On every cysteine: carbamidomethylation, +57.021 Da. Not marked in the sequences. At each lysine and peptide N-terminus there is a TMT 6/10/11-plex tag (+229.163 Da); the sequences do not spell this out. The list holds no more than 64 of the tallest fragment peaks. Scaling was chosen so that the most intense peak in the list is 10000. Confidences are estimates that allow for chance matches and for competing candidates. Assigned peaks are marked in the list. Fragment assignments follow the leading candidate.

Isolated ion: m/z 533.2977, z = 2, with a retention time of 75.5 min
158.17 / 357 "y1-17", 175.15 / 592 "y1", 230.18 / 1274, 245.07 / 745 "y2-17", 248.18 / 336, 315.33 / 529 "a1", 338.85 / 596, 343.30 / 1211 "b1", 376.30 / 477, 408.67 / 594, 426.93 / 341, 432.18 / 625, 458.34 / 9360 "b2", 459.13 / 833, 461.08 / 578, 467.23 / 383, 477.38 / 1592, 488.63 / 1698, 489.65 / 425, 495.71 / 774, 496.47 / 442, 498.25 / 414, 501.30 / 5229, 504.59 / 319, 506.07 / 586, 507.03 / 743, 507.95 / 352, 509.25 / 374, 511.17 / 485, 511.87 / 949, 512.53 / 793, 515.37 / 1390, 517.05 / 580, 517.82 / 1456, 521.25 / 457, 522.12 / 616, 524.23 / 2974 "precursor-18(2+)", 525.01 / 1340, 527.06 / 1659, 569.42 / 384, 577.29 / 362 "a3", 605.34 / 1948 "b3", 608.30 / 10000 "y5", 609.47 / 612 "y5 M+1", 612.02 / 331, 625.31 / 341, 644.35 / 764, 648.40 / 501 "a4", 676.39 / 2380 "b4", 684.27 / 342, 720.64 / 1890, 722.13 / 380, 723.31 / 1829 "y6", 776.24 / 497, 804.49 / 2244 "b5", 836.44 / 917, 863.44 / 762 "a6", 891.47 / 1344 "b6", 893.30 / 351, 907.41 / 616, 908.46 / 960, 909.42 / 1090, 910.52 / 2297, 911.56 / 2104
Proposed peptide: LDFAQSR
Chance of being right: 99%
Formula: C44[13C]4H77N12[15N]O14 | Calculated monoisotopic mass: 1064.5817 Da | Explained intensity: 47% | Bond coverage: 6 of 6 | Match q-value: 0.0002 | Source protein: RNA binding protein (PAPYR_1901, A0ABQ8UYD9) | Taxon: Paratrimastix pyriformis | Residues the ladder does not order: none

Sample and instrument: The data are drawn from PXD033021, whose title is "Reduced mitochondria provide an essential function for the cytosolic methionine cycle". The origin of the sample is Paratrimastix pyriformis. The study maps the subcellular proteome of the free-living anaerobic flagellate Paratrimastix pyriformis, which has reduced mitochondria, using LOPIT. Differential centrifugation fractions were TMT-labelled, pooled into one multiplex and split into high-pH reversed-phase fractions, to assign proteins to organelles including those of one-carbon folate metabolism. The digesting enzyme was trypsin. Fragment spectra were generated by CID and measured on Orbitrap Fusion. Fragments were measured at unit resolution, so match them within 0.5 m/z.